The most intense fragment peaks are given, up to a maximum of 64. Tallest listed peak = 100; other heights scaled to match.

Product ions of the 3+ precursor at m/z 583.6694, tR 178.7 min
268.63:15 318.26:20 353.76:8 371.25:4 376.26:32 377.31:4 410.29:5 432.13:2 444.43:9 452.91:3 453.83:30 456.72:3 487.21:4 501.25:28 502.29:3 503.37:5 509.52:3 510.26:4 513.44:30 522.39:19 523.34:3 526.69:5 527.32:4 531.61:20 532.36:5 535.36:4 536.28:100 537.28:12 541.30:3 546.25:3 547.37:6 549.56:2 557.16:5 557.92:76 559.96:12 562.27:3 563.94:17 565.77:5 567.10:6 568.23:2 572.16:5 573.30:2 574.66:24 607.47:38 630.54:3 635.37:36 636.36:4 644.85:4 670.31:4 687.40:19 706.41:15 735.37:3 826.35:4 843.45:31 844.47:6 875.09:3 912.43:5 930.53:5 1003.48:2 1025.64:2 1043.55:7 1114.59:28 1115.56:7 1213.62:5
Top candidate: FGANAILGVSLAVC(cam)K(tmt)
Estimated confidence: confident, 99%
Modified residues: carbamidomethylation on C14 and a TMT 6/10/11-plex tag on K15
Elemental formula: C76[13C]4H134N19[15N]O21S
Calculated monoisotopic mass: 1747.9858 Da
Explained intensity: 75%
Neutral mass: 1747.986 Da
What each peak is: 268.63 = y2^2+; 318.26 = y3^2+; 353.76 = y4^2+; 376.26 = y1; 377.31 = y1 iso1; 410.29 = y5^2+; 453.83 = y6^2+; 456.72 = b10-18^2+; 503.37 = y7^2+; 513.44 = b11-18^2+; 522.39 = b11^2+; 531.61 = y8^2+; 536.28 = y2; 537.28 = y2 iso1; 546.25 = a6; 557.92 = b12^2+; 607.47 = b13^2+; 635.37 = y3; 636.36 = y3 iso1; 644.85 = y10^2+; 670.31 = b7-17; 687.40 = b7; 706.41 = y4; 843.45 = b9; 844.47 = b9 iso1; 930.53 = b10; 1043.55 = b11; 1114.59 = b12; 1115.56 = b12 iso1; 1213.62 = b13

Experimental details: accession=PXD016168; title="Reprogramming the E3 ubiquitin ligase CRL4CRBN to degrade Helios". organism=Homo sapiens. Experimental condition: run type: fraction series; strain: Jurkat; material: cells; health: T-cell acute lymphoblastic leukemia cell line; time: 4 hours; tmt channels: vehicle (DMSO) x3, ALV1 1 µM, ALV2 1 µM; fraction: 5. Digestion was done with trypsin. Setup: Orbitrap Fusion Lumos, CID. Fragment m/z values are accurate only to about 0.5.